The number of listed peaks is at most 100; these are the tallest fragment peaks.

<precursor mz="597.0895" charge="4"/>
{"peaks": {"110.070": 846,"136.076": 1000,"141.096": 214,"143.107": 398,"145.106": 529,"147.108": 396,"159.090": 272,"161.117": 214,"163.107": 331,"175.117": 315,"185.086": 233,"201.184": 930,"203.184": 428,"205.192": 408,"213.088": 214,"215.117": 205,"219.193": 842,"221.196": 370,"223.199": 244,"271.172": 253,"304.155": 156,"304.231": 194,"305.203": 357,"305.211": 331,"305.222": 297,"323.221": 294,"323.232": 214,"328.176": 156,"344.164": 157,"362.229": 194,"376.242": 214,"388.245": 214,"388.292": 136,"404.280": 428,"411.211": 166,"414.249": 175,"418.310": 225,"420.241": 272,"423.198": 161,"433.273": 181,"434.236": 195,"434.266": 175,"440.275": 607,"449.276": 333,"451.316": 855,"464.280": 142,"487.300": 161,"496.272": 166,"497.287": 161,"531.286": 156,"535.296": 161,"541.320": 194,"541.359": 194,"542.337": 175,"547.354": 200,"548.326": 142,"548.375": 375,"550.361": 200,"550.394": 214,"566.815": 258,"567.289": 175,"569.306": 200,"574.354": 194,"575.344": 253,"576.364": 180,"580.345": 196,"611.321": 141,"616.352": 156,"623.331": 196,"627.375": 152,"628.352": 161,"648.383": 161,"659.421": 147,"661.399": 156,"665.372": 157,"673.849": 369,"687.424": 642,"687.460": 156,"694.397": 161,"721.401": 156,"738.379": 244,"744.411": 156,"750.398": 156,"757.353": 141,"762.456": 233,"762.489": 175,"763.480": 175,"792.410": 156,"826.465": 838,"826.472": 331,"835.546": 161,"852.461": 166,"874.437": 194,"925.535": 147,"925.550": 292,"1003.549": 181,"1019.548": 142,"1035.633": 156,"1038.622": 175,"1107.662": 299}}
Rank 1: [iTRAQ8plex]-VHLGDVISIQPC[Carbamidomethyl]PDVK[iTRAQ8plex] (prob. 0.99)
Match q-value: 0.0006 | Protein's organism: Felis catus | Precursor neutral mass: 2384.329 Da | Stretches of unproven order: L3-D5, S8-Q10, P11-C12, P13-D14
Assigned peaks: imm(H) (110.070); b2^2 (271.172); intact tag (305.211); b1 (404.280); y1 (451.316); y15^4 (496.272); y2 (550.394); y3-NH3 (648.383); y4 (762.456); b5 (826.472); b13-NH3^2 (852.461); b6 (925.535); y6 (1019.548); b7 (1038.622); b8-H2O (1107.662)

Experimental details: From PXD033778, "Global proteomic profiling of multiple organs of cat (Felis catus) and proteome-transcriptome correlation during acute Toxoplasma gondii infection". Organism: Felis catus. Recorded for this sample: time: 7 days post-infection. The digestion used trypsin. MS instrument: TripleTOF 5600.